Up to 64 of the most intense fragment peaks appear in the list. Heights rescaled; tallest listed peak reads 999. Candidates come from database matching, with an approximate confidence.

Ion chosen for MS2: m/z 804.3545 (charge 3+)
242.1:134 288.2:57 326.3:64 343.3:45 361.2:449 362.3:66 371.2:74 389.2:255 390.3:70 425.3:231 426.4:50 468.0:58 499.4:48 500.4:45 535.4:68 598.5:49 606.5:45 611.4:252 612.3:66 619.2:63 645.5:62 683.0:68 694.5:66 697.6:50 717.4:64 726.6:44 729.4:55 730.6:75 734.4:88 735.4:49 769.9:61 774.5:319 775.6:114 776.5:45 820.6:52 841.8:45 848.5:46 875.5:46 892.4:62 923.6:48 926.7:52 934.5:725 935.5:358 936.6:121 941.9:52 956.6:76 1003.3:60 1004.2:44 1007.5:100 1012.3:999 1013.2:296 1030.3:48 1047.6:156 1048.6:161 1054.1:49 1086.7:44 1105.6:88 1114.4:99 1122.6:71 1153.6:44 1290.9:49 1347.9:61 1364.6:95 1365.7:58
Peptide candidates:
1. SPGFPNEYDDNQIC[+57.0215]YWHIR (0.99)
Chemical formula: C108H147N29O33S
Monoisotopic mass: 2410.0437 Da
Precursor mass error: -0.8 ppm
Intensity explained: 67%
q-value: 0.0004
Neutral mass: 2410.042 Da
Order not shown by the fragments: S1-P2, P5-E7, N11-Q12, I18-R19
Annotated peaks: b3 242.1, y2 288.2, a4 361.2, b4-H2O 371.2, b4 389.2, b4 13C 390.3, y3 425.3, y3 13C 426.4, y4 611.4, y4 13C 612.3, y9^2 645.5, b12^2 683.0, b7 729.4, y5 774.5, y5 13C 775.6, b8-NH3 875.5, b8 892.4, y6 934.5, y6 13C 935.5, b9 1007.5, y15^2 1012.3, y7 1047.6, y17^2 1114.4, b10 1122.6, y18-H2O^2 1153.6, b12 1364.6, b12 13C 1365.7

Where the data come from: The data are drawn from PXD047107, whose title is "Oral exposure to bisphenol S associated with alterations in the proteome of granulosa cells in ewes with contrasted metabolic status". Species of origin: Ovis aries. The sample: strain: Ile-de-France; material: granulosa cells from preovulatory follicles; fraction: gel band 3. Proteins were cut into peptides with trypsin. MS used: LTQ Orbitrap Velos. Fragment m/z values are accurate only to about 0.5.